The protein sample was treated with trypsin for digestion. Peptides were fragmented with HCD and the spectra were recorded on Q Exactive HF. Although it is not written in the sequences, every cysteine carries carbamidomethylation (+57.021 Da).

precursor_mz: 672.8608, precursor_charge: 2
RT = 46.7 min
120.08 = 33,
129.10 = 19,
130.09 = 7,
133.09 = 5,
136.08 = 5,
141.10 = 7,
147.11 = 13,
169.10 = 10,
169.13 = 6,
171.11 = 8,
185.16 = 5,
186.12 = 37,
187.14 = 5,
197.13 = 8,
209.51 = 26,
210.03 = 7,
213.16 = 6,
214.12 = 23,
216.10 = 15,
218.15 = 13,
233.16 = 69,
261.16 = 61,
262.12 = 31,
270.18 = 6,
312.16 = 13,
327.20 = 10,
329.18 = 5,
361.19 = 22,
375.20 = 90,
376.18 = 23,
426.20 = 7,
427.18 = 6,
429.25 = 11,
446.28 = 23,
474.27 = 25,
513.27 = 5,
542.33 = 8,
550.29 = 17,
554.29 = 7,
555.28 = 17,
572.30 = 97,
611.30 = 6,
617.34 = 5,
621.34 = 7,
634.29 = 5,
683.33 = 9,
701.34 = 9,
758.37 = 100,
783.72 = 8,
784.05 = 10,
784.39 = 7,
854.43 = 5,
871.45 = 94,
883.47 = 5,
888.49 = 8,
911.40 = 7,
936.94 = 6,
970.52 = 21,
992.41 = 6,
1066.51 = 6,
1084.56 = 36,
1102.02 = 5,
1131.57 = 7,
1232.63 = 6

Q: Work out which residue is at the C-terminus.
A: Lysine, symbol K.

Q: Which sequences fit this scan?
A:
#1 IFNVLGEPVDNK, 0.99

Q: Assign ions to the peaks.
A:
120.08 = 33 imm(F),
129.10 = 19 y(1)-H2O+,
130.09 = 7 y(1)-NH3+,
133.09 = 5 unassigned,
136.08 = 5 unassigned,
141.10 = 7 unassigned,
147.11 = 13 y(1)+,
169.10 = 10 unassigned,
169.13 = 6 internal PV-CO,
171.11 = 8 internal LG,
185.16 = 5 internal VL-CO,
186.12 = 37 internal NV-CO,
187.14 = 5 unassigned,
197.13 = 8 internal PV,
209.51 = 26 unassigned,
210.03 = 7 unassigned,
213.16 = 6 internal VL,
214.12 = 23 internal NV,
216.10 = 15 unassigned,
218.15 = 13 unassigned,
233.16 = 69 a(2)+,
261.16 = 61 b(2)+,
262.12 = 31 internal FN,
270.18 = 6 internal VLG,
312.16 = 13 internal PVD,
327.20 = 10 internal NVL,
329.18 = 5 unassigned,
361.19 = 22 internal FNV,
375.20 = 90 b(3)+,
376.18 = 23 y(3)+,
426.20 = 7 internal PVDN,
427.18 = 6 unassigned,
429.25 = 11 unassigned,
446.28 = 23 a(4)+,
474.27 = 25 b(4)+,
513.27 = 5 unassigned,
542.33 = 8 unassigned,
550.29 = 17 unassigned,
554.29 = 7 y(5)-H2O+,
555.28 = 17 y(5)-NH3+,
572.30 = 97 y(5)+,
611.30 = 6 unassigned,
617.34 = 5 unassigned,
621.34 = 7 unassigned,
634.29 = 5 unassigned,
683.33 = 9 y(6)-H2O+,
701.34 = 9 y(6)+,
758.37 = 100 y(7)+,
783.72 = 8 unassigned,
784.05 = 10 unassigned,
784.39 = 7 unassigned,
854.43 = 5 y(8)-NH3+,
871.45 = 94 y(8)+,
883.47 = 5 unassigned,
888.49 = 8 unassigned,
911.40 = 7 unassigned,
936.94 = 6 unassigned,
970.52 = 21 y(9)+,
992.41 = 6 unassigned,
1066.51 = 6 unassigned,
1084.56 = 36 b(10)+,
1102.02 = 5 unassigned,
1131.57 = 7 unassigned,
1232.63 = 6 unassigned